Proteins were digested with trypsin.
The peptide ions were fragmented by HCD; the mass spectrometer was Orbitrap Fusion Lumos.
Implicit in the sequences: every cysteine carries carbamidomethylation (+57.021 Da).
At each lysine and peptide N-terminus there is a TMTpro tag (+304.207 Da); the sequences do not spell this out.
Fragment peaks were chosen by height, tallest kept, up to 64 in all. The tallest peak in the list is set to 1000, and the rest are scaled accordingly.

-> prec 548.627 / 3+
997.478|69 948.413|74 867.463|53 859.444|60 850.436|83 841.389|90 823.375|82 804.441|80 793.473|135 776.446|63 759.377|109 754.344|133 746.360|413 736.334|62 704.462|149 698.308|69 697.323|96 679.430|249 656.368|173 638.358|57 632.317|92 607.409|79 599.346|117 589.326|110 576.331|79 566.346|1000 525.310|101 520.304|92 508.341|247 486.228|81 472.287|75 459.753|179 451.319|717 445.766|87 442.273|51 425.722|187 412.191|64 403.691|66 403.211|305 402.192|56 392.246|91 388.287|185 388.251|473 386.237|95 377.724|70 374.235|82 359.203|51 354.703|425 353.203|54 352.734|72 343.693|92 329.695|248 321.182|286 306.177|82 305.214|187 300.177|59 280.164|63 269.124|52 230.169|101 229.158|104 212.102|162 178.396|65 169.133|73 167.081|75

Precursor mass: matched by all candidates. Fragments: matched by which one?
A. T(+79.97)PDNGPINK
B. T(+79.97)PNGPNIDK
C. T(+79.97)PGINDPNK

Answer: B
The matched b and y ions number 4 for A, 8 for B and 2 for C.

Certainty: secure, 99%
Peak labels: 269.12: internal PNG, 305.21: cleaved tag, 445.77: y5^2, 451.32: y1, 486.23: b1, 566.35: y2, 599.35: b3-H3PO4, 656.37: b4-H3PO4, 679.43: y3, 697.32: b3, 736.33: b4-H2O, 754.34: b4, 776.45: y4-NH3, 793.47: y4, 867.46: b6-H3PO4, 948.41: b6-NH3